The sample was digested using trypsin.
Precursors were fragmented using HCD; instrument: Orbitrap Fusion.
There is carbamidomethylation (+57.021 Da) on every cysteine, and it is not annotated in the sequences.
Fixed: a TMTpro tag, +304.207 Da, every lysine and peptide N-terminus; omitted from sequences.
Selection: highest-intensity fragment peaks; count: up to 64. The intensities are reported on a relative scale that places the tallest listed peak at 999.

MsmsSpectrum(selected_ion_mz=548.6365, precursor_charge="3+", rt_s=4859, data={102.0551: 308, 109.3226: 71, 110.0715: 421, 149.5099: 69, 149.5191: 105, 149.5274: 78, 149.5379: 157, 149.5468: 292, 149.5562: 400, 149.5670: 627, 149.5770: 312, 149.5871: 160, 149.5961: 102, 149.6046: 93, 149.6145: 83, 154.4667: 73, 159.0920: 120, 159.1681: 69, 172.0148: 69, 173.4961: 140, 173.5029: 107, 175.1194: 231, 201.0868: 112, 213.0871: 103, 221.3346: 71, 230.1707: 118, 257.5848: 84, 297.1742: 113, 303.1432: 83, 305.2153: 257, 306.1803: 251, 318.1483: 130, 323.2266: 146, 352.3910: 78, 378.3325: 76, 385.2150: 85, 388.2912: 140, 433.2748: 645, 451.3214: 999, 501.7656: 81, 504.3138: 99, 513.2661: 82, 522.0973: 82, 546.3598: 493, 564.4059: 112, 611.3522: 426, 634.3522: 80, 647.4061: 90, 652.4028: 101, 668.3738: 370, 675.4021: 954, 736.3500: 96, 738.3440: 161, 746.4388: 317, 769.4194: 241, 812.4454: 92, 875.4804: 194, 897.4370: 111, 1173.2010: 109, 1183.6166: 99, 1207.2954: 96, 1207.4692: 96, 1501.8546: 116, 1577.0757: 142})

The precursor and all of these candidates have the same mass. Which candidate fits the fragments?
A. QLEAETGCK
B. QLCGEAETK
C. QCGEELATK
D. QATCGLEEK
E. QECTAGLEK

Answer: A
b and y ions matched in the spectrum: 11 for A, 3 for B, 2 for C, 3 for D and 2 for E.

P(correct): 0.99
Marked peaks: y1 at 451.32 | b3 at 675.40 | b1 at 433.27 | b2 at 546.36 | y2 at 611.35 | y3 at 668.37 | b4 at 746.44 | Imm-E at 102.06 | tag ion at 305.22 | y2²⁺ at 306.18 | y4 at 769.42 | b5 at 875.48 | int(EA) at 201.09 | a3 at 647.41 | y4²⁺ at 385.22